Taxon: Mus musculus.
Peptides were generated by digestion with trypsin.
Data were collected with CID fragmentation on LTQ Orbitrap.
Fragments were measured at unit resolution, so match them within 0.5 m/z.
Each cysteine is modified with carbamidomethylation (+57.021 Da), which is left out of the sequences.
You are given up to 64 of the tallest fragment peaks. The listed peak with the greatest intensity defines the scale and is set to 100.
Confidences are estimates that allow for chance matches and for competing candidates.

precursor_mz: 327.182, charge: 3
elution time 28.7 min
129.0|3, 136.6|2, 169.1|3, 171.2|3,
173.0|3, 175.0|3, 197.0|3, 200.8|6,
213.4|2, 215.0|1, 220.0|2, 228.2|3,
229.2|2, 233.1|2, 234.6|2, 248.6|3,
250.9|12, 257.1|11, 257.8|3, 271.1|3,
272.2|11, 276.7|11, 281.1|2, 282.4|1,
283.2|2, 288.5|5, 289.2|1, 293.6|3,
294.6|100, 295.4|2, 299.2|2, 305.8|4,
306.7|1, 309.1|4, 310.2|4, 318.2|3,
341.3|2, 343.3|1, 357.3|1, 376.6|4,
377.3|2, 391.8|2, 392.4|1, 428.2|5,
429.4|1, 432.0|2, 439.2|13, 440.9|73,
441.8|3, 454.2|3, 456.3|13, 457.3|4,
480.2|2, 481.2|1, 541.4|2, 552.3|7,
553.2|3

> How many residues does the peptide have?
It has 8 residues.

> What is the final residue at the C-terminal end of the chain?
Arginine, R.

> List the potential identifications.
{"VKTVIS[Phospho]PR": "99%"}

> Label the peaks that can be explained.
y1 175.0, b2 228.2, y2 272.2, y4^2 276.7, p-98^3 294.6, b6-98^2 305.8, y3-98 341.3, y6^2 376.6, y7-98^2 391.8, b4 428.2, b4 13C 429.4, y3 439.2, y7^2 440.9, y4 552.3, y4 13C 553.2

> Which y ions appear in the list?
y1, y2, y3, y4, y6 and y7.

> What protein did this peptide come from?
Serine/arginine repetitive matrix protein 2 (Srrm2, Q8BTI8), residues 893 to 900.